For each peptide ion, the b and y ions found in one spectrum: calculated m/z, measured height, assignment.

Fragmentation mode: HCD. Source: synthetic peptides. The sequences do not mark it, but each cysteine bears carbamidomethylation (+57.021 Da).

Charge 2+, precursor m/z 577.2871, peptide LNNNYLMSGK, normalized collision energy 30
147.1128,40 <y1>
204.1343,23 <y2>
228.1343,42 <b2>
291.1663,59 <y3>
422.2068,51 <y4>
456.2201,5 <b4>
520.7451,6 <y9++>
535.2908,46 <y5>
698.3542,33 <y6>
812.3971,38 <y7>
926.4400,100 <y8>
1040.4829,37 <y9>

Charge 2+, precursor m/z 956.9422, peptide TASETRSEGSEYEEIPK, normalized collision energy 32
147.1128,5 <y1>
173.0921,3 <b2>
244.1656,100 <y2>
357.2496,8 <y3>
568.2467,4 <b11++>
649.7784,4 <b12++>
714.2997,9 <b13++>
762.8625,4 <y13++>
778.8210,12 <b14++>
862.3901,3 <b8>
1135.4862,10 <b11>
1298.5496,2 <b12>
1427.5922,4 <b13>
1556.6346,25 <b14>
1669.7188,22 <b15>

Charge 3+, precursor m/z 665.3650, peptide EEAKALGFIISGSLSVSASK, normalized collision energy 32
147.1128,24 <y1>
234.1448,9 <y2>
259.0925,3 <b2>
305.1819,7 <y3>
392.2140,29 <y4>
423.7214,5 <b8++>
480.2635,6 <b9++>
491.2824,10 <y5>
529.2617,4 <b5>
578.3144,54 <y6>
642.3457,7 <b6>
691.3985,17 <y7>
699.3672,5 <b7>
778.4305,19 <y8>
835.4520,58 <y9>
846.4356,51 <b8>
922.4840,100 <y10>
924.4911,9 <b19++>
959.5197,49 <b9>
1035.5681,26 <y11>
1072.6038,4 <b10>

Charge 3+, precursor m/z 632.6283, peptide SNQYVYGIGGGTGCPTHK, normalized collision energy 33
147.1128,8 <y1>
202.0822,28 <b2>
284.1717,12 <y2>
330.1408,26 <b3>
350.1658,3 <y6++>
385.2194,3 <y3>
400.6896,4 <y7++>
429.2003,6 <y8++>
457.7111,8 <y9++>
482.2722,35 <y4>
486.2218,28 <y10++>
493.2041,12 <b4>
542.7639,8 <y11++>
571.2746,18 <y12++>
592.2725,6 <b5>
642.3028,7 <y5>
652.8062,26 <y13++>
699.3243,27 <y6>
702.3405,9 <y14++>
783.8721,4 <y15++>
800.3719,10 <y7>
812.3574,4 <b7>
857.3934,14 <y8>
914.4149,26 <y9>
971.4363,100 <y10>
1084.5204,8 <y11>
1141.5419,22 <y12>
1304.6052,10 <y13>
1403.6736,1 <y14>